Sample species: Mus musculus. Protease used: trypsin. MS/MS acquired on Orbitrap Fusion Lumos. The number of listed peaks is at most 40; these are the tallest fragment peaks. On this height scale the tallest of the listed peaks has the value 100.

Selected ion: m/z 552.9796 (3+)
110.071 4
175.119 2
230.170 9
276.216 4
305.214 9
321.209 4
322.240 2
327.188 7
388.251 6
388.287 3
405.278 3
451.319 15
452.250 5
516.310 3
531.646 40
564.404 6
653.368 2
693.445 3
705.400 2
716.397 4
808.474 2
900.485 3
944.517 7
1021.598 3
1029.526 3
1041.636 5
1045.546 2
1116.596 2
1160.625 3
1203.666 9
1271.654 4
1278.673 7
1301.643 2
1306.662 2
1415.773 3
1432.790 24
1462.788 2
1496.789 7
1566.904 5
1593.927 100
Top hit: (tmtpro)-M(ox)PSGRDELK(tmtpro)
Conf.: 0.90
Modified residues: a TMTpro tag on the N-terminus, oxidation on M1 and a TMTpro tag on K9
Error: +0.5 ppm
Matched intensity: 27%
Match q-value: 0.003
From protein: Collagen alpha-1(VI) chain (Col6a1, Q04857)
Residues: 105-113
Species: Mus musculus
Neutral mass: 1655.917 Da
Peak assignments: intact tag (305.214), y1 (451.319), b1 (452.250), parent-CH4SO+++ (531.646), y2 (564.404), y3 (693.445), y4 (808.474), b6-CH4SO (900.485), y6 (1021.598), b7-CH4SO (1029.526)